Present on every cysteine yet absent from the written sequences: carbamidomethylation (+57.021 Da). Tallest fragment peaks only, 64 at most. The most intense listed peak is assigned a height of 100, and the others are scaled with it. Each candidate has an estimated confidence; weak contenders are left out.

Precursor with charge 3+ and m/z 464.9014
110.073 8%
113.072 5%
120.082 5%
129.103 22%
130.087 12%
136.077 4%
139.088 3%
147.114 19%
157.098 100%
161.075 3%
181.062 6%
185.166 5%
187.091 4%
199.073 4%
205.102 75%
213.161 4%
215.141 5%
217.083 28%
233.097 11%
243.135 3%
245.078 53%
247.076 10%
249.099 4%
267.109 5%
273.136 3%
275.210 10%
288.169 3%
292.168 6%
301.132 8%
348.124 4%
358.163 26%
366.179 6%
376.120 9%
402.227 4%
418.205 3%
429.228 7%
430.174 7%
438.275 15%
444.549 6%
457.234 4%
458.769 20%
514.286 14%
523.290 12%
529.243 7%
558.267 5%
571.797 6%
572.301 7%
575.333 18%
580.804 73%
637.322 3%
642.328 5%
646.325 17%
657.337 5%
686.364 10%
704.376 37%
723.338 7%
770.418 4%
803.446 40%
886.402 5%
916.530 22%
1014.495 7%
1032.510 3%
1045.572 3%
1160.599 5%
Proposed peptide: TMDELVEHYKK
Confidence: 0.99
Other candidates: -
Formula: C61H97N15O20S
Calculated monoisotopic mass: 1391.6755 Da
Protein match: Cytoplasmic protein NCK2 (NCK2, O43639)
Location: 351-361
Peak assignments:
147.11,y1
275.21,y2
438.28,y3
575.33,y4
288.17,y4^2+
704.38,y5
803.45,y6
402.23,y6^2+
916.53,y7
458.77,y7^2+
1045.57,y8
523.29,y8^2+
1160.60,y9
580.80,y9^2+
646.33,y10^2+
233.10,b2
348.12,b3
129.10,y1-H2O
130.09,y1-NH3
686.36,y5-H2O
514.29,y8-H2O^2+
571.80,y9-H2O^2+
637.32,y10-H2O^2+
205.10,a2
185.17,int LV-CO
213.16,int LV
215.14,int EL-CO
217.08,int DE-CO
243.14,int EL
245.08,int DE
247.08,int MD
249.10,int EH-H2O
267.11,int EH
273.14,int HY-CO
292.17,int YK
301.13,int HY
358.16,int DEL
366.18,int VEH
376.12,int MDE
429.23,int HYK
430.17,int EHY
457.23,int DELV
529.24,int VEHY
558.27,int EHYK
110.07,H immonium
136.08,Y immonium
572.30,y9-H2O^2+ isotope

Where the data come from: This one is from Homo sapiens. Fragmentation used: HCD.